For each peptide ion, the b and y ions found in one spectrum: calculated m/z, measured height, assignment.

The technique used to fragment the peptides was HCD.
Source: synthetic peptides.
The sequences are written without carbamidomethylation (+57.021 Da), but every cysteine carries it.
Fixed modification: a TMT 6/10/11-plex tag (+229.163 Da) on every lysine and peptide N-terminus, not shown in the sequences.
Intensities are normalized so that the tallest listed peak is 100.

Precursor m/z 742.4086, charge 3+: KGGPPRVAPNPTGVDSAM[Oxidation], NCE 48
166.053 100 y1
237.090 26 y2
294.218 1 b1++
322.728 1 b2++
324.122 3 y3
351.239 15 b3++
399.766 6 b4++
526.342 15 b6++
575.877 6 b7++
587.428 12 b1
611.395 6 b8++
644.450 5 b2
659.922 3 b9++
701.471 9 b3
716.943 34 b10++
765.469 2 b11++
798.524 1 b4
815.993 2 b12++
844.504 4 b13++

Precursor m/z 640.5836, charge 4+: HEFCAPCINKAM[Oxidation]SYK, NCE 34
248.639 11 b2++
322.174 26 b3++
367.229 20 b1
376.276 37 y1
402.189 72 b4++
437.708 28 b5++
486.234 7 b6++
496.272 41 b2
530.291 2 y9+++
539.339 15 y2
562.642 54 y10+++
566.249 7 b7++
586.321 4 y11+++
601.354 17 y6++
626.371 72 y3
643.340 43 b3
658.376 52 y7++
714.918 28 y8++
773.406 9 y4
794.933 22 y9++
803.371 33 b4
843.460 100 y10++
844.444 54 y5
858.442 2 b10++
874.408 46 b5
878.978 7 y11++

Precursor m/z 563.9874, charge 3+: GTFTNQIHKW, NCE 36
205.097 1 y1
287.192 3 b1
350.211 27 y3++
388.239 19 b2
406.753 4 y4++
535.308 61 b3
562.355 93 y2
564.804 17 b8++
636.355 51 b4
699.414 100 y3
750.398 63 b5
812.498 17 y4
878.457 90 b6
940.557 3 y5
991.541 25 b7
1054.599 2 y6

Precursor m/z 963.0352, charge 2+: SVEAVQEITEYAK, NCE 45
317.202 63 b1
376.276 21 y1
416.271 31 b2
447.313 14 y2
545.313 100 b3
610.376 9 y3
616.350 66 b4
715.419 23 b5
739.419 3 y4
840.466 3 y5
843.477 15 b6
972.520 9 b7
1085.604 1 b8

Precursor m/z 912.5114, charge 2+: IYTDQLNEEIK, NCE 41
343.254 100 b1
376.276 76 y1
489.360 39 y2
506.318 45 b2
607.365 17 b3
618.402 20 y3
722.392 96 b4
747.445 12 y4
850.451 40 b5
861.488 13 y5
963.535 10 b6
974.572 5 y6
1077.578 9 b7
1102.631 5 y7
1206.620 6 b8
1217.657 2 y8
1318.705 3 y9
1335.663 4 b9
1481.769 2 y10

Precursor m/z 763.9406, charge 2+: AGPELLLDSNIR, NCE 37
175.119 27 y1
288.203 6 y2
301.207 32 b1
358.229 20 b2
402.246 3 y3
455.282 2 b3
489.278 100 y4
584.324 28 b4
585.330 5 y10++
604.305 7 y5
697.408 37 b5
717.389 8 y6
810.492 31 b6
830.473 9 y7
923.576 10 b7
943.557 13 y8
1038.603 33 b8
1072.600 2 y9
1125.635 4 b9
1169.652 13 y10
1226.674 24 y11
1239.678 10 b10